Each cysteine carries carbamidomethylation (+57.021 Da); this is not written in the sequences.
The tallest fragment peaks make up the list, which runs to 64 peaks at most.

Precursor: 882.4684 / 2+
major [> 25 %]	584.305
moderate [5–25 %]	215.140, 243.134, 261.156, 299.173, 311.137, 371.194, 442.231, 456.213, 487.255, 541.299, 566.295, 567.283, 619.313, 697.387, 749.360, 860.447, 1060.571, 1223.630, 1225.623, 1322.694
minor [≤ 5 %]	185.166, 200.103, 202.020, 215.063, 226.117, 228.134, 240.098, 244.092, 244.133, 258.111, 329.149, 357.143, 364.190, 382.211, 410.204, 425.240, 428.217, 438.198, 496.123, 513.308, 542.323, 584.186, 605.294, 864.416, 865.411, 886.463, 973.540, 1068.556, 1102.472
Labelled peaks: y_2 = 261.156, y_4 = 487.255, y_5 = 584.305, y_6 = 697.387, y_7 = 860.447, y_8 = 973.540, y_9 = 1060.571, y_10 = 1223.630, y_11 = 1322.694, b_2 = 243.134, b_3 = 371.194, b_4 = 442.231, b_5 = 541.299, y_2-NH3 = 244.133, y_5-H2O = 566.295, y_5-NH3 = 567.283, b_8-H2O = 886.463, a_2 = 215.140, a_5 = 513.308, QA internal = 200.103, EQ-H2O internal = 240.098, EN internal = 244.092, EQ internal = 258.111, QAV internal = 299.173, EQA-H2O internal = 311.137, EQA internal = 329.149, YSI internal = 364.190, EQAV internal = 428.217, PPEN internal = 438.198
Rank 1: IEQAVYSIYLPPENK (99%)
Chemical formula: C82H126N18O25
Mass error: +4.6 ppm
Share of listed intensity explained: 79%
Bond coverage: 11 of 14
Order not shown by the fragments: I1-E2, P12-E13, N14-K15

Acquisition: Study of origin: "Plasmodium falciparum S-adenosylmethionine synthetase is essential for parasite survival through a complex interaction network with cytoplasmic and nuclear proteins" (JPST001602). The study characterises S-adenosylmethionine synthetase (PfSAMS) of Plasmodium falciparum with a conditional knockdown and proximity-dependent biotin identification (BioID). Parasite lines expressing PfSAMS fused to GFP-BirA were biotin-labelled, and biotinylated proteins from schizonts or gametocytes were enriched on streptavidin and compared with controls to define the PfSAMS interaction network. Protein digestion was performed with trypsin. The data were collected using HCD fragmentation.